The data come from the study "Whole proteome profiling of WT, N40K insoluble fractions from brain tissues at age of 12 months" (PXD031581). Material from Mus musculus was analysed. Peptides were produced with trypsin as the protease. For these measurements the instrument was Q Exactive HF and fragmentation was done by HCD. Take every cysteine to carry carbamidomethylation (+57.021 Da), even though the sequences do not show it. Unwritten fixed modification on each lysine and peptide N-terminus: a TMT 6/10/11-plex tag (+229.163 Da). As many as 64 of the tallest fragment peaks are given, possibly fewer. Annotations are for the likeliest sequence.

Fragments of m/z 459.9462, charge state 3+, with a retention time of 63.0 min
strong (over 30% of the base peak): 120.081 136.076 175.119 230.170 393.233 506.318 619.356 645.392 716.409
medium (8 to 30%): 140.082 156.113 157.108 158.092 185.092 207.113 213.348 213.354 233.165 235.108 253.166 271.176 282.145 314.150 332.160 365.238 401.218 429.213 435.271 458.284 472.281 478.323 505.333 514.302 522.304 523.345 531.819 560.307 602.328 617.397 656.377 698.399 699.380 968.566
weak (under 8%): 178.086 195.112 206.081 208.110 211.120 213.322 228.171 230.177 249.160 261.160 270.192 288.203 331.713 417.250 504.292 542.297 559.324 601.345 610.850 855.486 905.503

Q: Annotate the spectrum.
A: 175.119 [y1], 393.233 [b1], 716.409 [y6], 619.356 [y5], 120.081 [imm(F)], 230.170 [tag ion], 136.076 [imm(Y)], 645.392 [b3-NH3], 506.318 [b2], 522.304 [y4], 158.092 [y1-NH3], 365.238 [a1], 332.160 [int(PSF)], 207.113 [int(SF-CO)], 235.108 [int(SF)], 271.176 [y2-NH3], 699.380 [y6-NH3], 429.213 [int(PPSF)], 314.150 [int(PSF-H2O)], 478.323 [a2], 698.399 [y6-H2O], 435.271 [y3], 233.165 [int(FL-CO)], 185.092 [int(PS)], 472.281 [b6²⁺], 968.566 [y8-NH3], 282.145 [int(PPS)], 602.328 [y5-NH3], 157.108 [y1-H2O], 601.345 [y5-H2O], 288.203 [y2], 504.292 [y4-H2O], 331.713 [b3²⁺], 261.160 [int(FL)], 855.486 [y7-NH3], 542.297 [int(PPSFL)], 270.192 [y2-H2O], 195.112 [int(PP)]

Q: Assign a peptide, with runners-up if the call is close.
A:
#1 YLRPPSFLR - 99%

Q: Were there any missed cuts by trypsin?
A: None.